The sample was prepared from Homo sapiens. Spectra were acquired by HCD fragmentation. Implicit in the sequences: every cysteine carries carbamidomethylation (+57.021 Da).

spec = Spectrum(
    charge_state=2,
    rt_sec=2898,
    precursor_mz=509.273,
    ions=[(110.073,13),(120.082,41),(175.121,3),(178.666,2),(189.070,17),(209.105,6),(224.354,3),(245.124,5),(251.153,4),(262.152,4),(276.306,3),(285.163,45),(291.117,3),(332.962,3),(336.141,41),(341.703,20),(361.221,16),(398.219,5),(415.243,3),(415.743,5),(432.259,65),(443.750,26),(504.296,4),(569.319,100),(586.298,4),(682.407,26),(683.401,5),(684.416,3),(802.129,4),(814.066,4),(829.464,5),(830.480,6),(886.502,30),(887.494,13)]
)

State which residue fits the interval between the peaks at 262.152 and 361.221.
The match is valine (V): gap 99.069, residue mass 99.068.

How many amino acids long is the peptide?
The peptide has 9 residues.

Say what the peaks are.
- imm H, 110.073
- imm F, 120.082
- y1, 175.121
- b2, 189.070
- int(HA), 209.105
- y2-NH3, 245.124
- int(LH), 251.153
- y2, 262.152
- y5^2, 285.163
- b3, 336.141
- y6^2, 341.703
- y3, 361.221
- int(FLH), 398.219
- y7^2, 415.243
- y4, 432.259
- y8^2, 443.750
- y5, 569.319
- y6, 682.407
- y7, 829.464
- y8, 886.502

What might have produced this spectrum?
MGFLHAVSR, 99%

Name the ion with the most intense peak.
The signal at m/z 569.319 is annotated y5: the last 5 residues (HAVSR), charge 1+.

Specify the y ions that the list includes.
y1, y2, y3, y4, y5, y6, y7 and y8.

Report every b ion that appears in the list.
b2 and b3.